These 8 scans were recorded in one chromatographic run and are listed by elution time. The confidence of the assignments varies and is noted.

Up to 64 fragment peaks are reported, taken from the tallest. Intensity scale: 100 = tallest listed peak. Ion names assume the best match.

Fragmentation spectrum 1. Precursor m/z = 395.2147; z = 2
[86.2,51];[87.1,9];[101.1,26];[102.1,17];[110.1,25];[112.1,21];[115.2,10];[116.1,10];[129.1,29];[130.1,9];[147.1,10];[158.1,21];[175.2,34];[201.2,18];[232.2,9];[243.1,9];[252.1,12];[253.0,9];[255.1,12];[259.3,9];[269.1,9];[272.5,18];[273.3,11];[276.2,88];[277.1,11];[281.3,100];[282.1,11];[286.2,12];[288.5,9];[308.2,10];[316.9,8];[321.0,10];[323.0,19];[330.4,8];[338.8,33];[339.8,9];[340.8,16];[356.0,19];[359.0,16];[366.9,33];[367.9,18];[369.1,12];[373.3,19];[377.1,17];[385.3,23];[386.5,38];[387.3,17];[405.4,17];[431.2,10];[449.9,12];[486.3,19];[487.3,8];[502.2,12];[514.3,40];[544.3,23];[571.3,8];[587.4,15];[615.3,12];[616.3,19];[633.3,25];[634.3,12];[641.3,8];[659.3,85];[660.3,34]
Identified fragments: 175.2 y1+ +R; 431.2 y3+ +QQ; 502.2 y4+ +A; 201.2 b2+ +SI; 615.3 b6+; 386.5 parent-H2O++; 86.2 imm(L/I)
Matches:
#1 SISAQQR | very weak, 35%
#2 SLANQTR | very weak, 20%

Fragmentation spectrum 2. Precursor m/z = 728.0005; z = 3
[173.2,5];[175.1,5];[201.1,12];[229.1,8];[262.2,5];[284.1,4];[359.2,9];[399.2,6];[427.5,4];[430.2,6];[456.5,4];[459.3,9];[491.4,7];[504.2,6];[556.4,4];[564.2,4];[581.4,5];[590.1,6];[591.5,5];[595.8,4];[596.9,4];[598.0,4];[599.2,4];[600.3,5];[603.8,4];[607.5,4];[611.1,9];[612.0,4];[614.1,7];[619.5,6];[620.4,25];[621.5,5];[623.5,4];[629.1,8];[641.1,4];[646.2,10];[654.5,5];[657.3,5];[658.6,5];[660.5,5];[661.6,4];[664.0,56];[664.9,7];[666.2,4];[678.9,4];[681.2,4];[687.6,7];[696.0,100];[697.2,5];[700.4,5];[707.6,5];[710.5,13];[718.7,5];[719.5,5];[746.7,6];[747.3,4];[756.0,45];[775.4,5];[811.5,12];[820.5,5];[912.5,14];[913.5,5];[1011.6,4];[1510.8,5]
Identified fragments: 175.1 y1+ +R; 262.2 y2+ +S; 359.2 y3+ +P; 775.4 y7+; 912.5 y8+ +H; 1011.6 y9+ +V; 1510.8 y14+; 756.0 y14++; 820.5 y15++ +E; 229.1 b2+ +VE; 430.2 b4+ +NS; 811.5 y15-H2O++; 201.1 a2+; 646.2 y6+ or y18-H2O+++; 913.5 y8+ 13C
Matches:
#1 VENSLEPADDTVHESAEPSR | very strong, 99%
Calculated monoisotopic mass: 2180.9822 Da
Error: -1.2 ppm

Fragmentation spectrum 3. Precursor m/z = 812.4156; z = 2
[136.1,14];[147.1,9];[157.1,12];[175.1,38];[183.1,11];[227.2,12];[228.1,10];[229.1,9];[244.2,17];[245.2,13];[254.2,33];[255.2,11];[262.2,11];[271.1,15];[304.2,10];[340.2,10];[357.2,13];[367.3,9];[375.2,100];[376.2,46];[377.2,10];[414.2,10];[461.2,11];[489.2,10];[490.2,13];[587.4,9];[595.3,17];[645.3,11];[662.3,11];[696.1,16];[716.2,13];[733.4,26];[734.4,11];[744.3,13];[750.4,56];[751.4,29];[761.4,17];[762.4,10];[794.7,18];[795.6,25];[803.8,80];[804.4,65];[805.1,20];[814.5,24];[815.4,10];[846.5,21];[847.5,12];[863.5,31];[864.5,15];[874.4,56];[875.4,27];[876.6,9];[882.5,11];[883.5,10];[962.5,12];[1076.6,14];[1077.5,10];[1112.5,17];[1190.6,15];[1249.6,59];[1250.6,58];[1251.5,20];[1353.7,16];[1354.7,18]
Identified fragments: 175.1 y1+ +R; 262.2 y2+ +S; 375.2 y3+ +I; 490.2 y4+ +D; 750.4 y6+ +PY; 863.5 y7+ +L; 962.5 y8+ +V; 1076.6 y9+ +N; 1190.6 y10+ +N; 1353.7 y11+ +Y; 271.1 b2+ +NR; 662.3 b5+ +YNN; 761.4 b6+ +V; 874.4 b7+ +L; 1249.6 b10+ +PYD; 157.1 y1-H2O+; 244.2 y2-H2O+; 645.3 b5-NH3+; 744.3 b6-NH3+; 733.4 y6-NH3+ or a6+; 846.5 y7-NH3+ or a7+; 803.8 parent-H2O++; 136.1 imm(Y); 751.4 y6+ 13C; 762.4 b6+ 13C; 864.5 y7+ 13C; 875.4 b7+ 13C; 1077.5 y9+ 13C; 1250.6 b10+ 13C
Matches:
#1 NRYNNVLPYDISR | very strong, 99%
Calculated monoisotopic mass: 1622.8165 Da
Error: +0.1 ppm

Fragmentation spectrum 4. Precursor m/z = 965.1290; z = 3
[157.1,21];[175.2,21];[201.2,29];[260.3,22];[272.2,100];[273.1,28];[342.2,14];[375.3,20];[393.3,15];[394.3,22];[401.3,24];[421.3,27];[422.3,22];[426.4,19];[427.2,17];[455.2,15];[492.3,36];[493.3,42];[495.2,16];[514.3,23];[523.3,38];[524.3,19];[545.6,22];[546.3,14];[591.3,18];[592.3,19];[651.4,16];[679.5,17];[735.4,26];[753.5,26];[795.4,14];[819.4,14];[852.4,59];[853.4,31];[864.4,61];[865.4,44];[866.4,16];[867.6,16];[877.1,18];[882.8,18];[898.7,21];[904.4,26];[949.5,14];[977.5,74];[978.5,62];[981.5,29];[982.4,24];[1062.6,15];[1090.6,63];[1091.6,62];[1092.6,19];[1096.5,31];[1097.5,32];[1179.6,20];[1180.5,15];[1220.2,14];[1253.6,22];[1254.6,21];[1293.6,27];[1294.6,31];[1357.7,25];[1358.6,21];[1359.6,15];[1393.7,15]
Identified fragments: 175.2 y1+ +R; 272.2 y2+ +P; 401.3 y3+ +E; 201.2 y3++; 514.3 y4+ +L; 651.4 y5+ +H; 795.4 y7+ +GS; 852.4 y8+ +G; 981.5 y9+ +E; 1096.5 y10+ +D; 1357.7 y12+ +NM[Oxidation]; 679.5 y12++; 157.1 a2+ or y1-H2O+; 853.4 y8+ 13C; 1358.6 y12+ 13C
Matches:
#1 ALPPAQEPDEILYVNM[Oxidation]DEGGSHLEPR | strong, 90%
Calculated monoisotopic mass: 2892.3600 Da
Error: +1.8 ppm

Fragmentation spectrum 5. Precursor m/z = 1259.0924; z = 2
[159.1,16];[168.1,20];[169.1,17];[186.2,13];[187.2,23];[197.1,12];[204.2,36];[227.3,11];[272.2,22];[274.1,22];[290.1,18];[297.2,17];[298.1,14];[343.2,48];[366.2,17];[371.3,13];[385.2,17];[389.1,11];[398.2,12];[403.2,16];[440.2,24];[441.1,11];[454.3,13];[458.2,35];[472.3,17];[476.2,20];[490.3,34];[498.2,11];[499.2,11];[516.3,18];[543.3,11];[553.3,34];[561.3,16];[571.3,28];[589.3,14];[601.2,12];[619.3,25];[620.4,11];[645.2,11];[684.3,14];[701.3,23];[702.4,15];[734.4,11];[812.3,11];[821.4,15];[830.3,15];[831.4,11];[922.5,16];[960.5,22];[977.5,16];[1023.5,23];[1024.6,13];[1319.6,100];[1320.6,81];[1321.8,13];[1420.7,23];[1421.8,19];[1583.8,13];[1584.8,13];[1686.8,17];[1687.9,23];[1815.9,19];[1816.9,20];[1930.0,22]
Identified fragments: 343.2 y3+ +PVK; 490.3 y4+ +F; 619.3 y5+ +E; 734.4 y6+ +D; 821.4 y7+ +S; 922.5 y8+ +T; 1023.5 y9+ +T; 1319.6 y12+ +PAQ; 1420.7 y13+ +T; 1583.8 y14+ +Y; 1686.8 y15+ +C; 1815.9 y16+ +E; 187.2 b2+ +SV; 274.1 b3+ +S; 389.1 b4+ +D; 476.2 b5+ +S; 589.3 b6+ +I; 831.4 b8+ +LE; 472.3 y4-H2O+; 601.2 y5-H2O+; 371.3 b4-H2O+; 458.2 b5-H2O+; 571.3 b6-H2O+; 684.3 b7-H2O+; 159.1 a2+; 561.3 a6+; 620.4 y5+ 13C; 1024.6 y9+ 13C; 1320.6 y12+ 13C; 1421.8 y13+ 13C; 1584.8 y14+ 13C; 1816.9 y16+ 13C
Matches:
#1 SVSDSILECYTPAQTTSDEFPVK | very strong, 99%
Calculated monoisotopic mass: 2516.1629 Da
Error: +2.9 ppm

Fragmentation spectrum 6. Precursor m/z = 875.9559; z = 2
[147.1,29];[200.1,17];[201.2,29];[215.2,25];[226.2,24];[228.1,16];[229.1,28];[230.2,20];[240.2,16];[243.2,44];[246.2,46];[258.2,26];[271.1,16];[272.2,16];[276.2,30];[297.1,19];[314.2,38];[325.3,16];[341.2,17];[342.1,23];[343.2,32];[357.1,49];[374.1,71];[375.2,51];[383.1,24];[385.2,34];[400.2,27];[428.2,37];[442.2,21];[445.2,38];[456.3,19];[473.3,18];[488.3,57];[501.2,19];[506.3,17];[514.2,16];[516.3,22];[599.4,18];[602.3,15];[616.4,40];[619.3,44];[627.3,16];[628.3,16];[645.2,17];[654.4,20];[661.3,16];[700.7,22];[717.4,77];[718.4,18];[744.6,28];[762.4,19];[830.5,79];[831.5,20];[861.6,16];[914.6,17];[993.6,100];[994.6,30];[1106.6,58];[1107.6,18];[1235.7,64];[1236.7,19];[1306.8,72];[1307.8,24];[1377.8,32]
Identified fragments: 147.1 y1+ +K; 276.2 y2+ +E; 488.3 y4+ +IV; 616.4 y5+ +Q; 717.4 y6+ +T; 830.5 y7+ +L; 993.6 y8+ +Y; 1106.6 y9+ +L; 1235.7 y10+ +E; 1306.8 y11+ +A; 654.4 y11++; 1377.8 y12+ +A; 246.2 b2+ +MN; 374.1 b3+ +Q; 445.2 b4+ +A; 516.3 b5+ +A; 645.2 b6+ +E; 258.2 y2-H2O+; 599.4 y5-NH3+; 744.6 y13-H2O++; 228.1 b2-H2O+; 229.1 b2-NH3+; 357.1 b3-NH3+; 428.2 b4-NH3+; 627.3 b6-H2O+; 718.4 y6+ 13C; 831.5 y7+ 13C; 994.6 y8+ 13C; 1107.6 y9+ 13C; 1236.7 y10+ 13C; 1307.8 y11+ 13C
Matches:
#1 MNQAAELYLTQIVEK | very strong, 99%
Calculated monoisotopic mass: 1749.8971 Da
Error: +0.1 ppm

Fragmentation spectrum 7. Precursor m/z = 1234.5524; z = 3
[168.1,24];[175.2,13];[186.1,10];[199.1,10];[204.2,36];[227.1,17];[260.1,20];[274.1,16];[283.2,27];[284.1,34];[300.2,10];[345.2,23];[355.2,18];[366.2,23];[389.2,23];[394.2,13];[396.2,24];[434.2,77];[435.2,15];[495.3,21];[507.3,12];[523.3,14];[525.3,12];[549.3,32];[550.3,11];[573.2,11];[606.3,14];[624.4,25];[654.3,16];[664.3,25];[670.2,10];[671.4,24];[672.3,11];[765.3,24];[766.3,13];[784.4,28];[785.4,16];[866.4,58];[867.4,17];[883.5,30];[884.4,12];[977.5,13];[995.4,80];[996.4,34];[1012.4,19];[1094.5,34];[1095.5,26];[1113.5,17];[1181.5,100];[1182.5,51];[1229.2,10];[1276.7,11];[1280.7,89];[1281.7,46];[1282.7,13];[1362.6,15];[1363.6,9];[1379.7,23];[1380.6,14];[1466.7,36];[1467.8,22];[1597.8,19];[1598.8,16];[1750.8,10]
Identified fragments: 175.2 y1+ +R; 434.2 y4+ +GTT; 549.3 y5+ +D; 664.3 y6+ +D; 765.3 y7+ +T; 866.4 y8+ +T; 995.4 y9+ +E; 1094.5 y10+ +V; 1181.5 y11+ +S; 1280.7 y12+ +V; 1379.7 y13+ +V; 1466.7 y14+ +S; 1597.8 y15+ +M; 260.1 b2+ +MQ; 389.2 b3+ +E; 671.4 b6+ +PGQ; 784.4 b7+ +I; 883.5 b8+ +V; 1012.4 b9+ +E; 1113.5 b10+ +T; 1276.7 b11+ +Y; 1750.8 b15+; 1362.6 y13-NH3+; 525.3 b5-H2O+; 654.3 b6-NH3+; 435.2 y4+ 13C; 550.3 y5+ 13C; 672.3 b6+ 13C; 766.3 y7+ 13C; 785.4 b7+ 13C; 867.4 y8+ 13C; 884.4 b8+ 13C; 996.4 y9+ 13C; 1095.5 y10+ 13C; 1182.5 y11+ 13C; 1281.7 y12+ 13C; 1363.6 y13-NH3+ 13C; 1380.6 y13+ 13C; 1467.8 y14+ 13C; 1598.8 y15+ 13C
Matches:
#1 MQEPGQIVETYTEEDPEGAMSVVSVETTDDGTTR | very strong, 99%
Calculated monoisotopic mass: 3700.6244 Da
Error: +3.0 ppm

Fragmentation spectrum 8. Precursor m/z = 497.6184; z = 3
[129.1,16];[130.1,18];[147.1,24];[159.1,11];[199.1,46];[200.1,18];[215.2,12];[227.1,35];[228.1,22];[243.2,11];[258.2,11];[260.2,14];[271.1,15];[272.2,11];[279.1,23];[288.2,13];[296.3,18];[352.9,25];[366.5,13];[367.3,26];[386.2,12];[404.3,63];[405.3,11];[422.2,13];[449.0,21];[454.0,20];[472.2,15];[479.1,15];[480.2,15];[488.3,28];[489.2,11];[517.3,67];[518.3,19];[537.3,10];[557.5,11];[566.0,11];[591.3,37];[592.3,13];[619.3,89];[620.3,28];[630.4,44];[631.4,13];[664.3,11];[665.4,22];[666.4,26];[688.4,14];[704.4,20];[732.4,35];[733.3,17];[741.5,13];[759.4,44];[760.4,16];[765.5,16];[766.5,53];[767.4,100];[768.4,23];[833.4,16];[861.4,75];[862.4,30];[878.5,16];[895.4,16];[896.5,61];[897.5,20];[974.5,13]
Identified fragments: 147.1 y1+ +K; 404.3 y4+ +GSI; 517.3 y5+ +I; 630.4 y6+ +I; 759.4 y7+ +E; 288.2 b2+ +MR; 472.2 b4+ +PS; 619.3 b5+ +F; 732.4 b6+ +L; 861.4 b7+ +E; 974.5 b8+ +I; 243.2 y2-NH3+; 386.2 y4-H2O+; 271.1 b2-NH3+; 422.2 b7-H2O++; 591.3 a5+; 260.2 y2+ or a2+; 405.3 y4+ 13C; 518.3 y5+ 13C; 620.3 b5+ 13C; 631.4 y6+ 13C; 733.3 b6+ 13C; 760.4 y7+ 13C; 862.4 b7+ 13C
Matches:
#1 MRPSFLEIIGSIK | very strong, 99%
Calculated monoisotopic mass: 1489.8327 Da
Error: +0.5 ppm

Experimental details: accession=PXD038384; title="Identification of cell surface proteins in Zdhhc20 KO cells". Origin (species): Mus musculus. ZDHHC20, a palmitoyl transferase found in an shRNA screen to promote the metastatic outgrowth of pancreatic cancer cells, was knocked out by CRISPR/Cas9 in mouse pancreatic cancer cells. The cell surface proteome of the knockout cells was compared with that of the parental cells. Experimental condition: material: pancreatic cancer cells; genotype: wild type (parental); extract: cell surface biotinylation enrichment. The digesting enzyme was trypsin. Data were collected with HCD fragmentation on Orbitrap Fusion Lumos. Low-resolution MS/MS; allow 0.5 m/z on fragment masses.